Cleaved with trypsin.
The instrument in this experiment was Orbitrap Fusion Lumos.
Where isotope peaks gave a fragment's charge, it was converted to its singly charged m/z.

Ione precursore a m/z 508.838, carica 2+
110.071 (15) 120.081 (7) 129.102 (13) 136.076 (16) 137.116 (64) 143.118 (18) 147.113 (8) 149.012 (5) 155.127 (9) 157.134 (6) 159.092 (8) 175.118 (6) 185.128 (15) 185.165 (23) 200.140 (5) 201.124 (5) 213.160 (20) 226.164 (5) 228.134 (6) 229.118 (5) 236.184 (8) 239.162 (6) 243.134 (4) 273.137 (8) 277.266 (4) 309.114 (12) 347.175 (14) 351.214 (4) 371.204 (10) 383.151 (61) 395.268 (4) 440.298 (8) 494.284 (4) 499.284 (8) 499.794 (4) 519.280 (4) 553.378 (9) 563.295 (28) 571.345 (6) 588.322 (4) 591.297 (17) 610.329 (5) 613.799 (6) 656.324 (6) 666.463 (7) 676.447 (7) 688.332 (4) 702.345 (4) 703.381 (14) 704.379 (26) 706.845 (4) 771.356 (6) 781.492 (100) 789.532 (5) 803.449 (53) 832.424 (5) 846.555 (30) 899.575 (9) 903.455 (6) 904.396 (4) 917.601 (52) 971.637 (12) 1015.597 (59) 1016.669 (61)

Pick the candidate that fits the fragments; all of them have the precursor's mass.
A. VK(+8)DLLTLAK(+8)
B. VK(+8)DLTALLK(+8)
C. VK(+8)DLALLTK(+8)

A: VK(+8)DLLTLAK(+8).

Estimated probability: 99%
Peak annotations:
  137.12 y1-H2O
  155.13 y1
  226.16 y2
  236.18 b2
  351.21 b3
  440.30 y4
  553.38 y5
  666.46 y6
  781.49 y7
  917.60 y8
  1016.67 precursor